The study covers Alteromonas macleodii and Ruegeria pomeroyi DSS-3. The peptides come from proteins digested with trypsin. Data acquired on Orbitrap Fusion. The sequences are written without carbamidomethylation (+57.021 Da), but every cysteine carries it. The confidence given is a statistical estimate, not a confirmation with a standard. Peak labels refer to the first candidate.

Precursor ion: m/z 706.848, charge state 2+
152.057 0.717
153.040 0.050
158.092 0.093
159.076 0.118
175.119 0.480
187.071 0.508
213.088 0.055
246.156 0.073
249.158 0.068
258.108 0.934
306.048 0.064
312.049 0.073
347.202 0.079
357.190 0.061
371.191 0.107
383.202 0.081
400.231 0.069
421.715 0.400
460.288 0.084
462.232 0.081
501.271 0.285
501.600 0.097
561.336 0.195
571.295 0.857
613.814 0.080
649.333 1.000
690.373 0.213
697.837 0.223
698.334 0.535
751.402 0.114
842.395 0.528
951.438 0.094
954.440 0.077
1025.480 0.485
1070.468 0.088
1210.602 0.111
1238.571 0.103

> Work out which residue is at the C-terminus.
R (arginine).

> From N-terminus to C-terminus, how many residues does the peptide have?
It contains 14 residues.

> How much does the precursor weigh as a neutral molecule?
By the relation M = (m/z − 1.00728) × 2, M is 1411.681 Da.

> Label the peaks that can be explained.
y1 +R (175.119), y2 +A (246.156), y4 +GP (400.231), y6 +GN (571.295), y8^2+ +RD (421.715), y12^2+ (613.814), y13^2+ +A (649.333), b2 +DA (187.071), b3 +A (258.108), b4 +I (371.191), b8 (842.395), b13 (1238.571), y1-NH3 (158.092), y4-NH3 (383.202), y9-NH3 (954.440), y10-NH3 (1025.480), a2 (159.076), precursor-H2O^2+ (697.837), precursor-NH3^2+ (698.334), AER internal (357.190)

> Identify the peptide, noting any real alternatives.
1. DAAIAERDGNGPAR | 0.99

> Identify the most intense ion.
The ion y13^2+ gives the peak at m/z 649.333; it corresponds to the last 13 residues (AAIAERDGNGPAR), charge 2+.

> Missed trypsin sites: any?
1 skipped, after R7.

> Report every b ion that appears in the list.
b2, b3, b4, b8 and b13.

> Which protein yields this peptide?
Aminomethyl transferase family protein (SPO0564, Q5LVY1, Ruegeria pomeroyi), residues 702 to 715.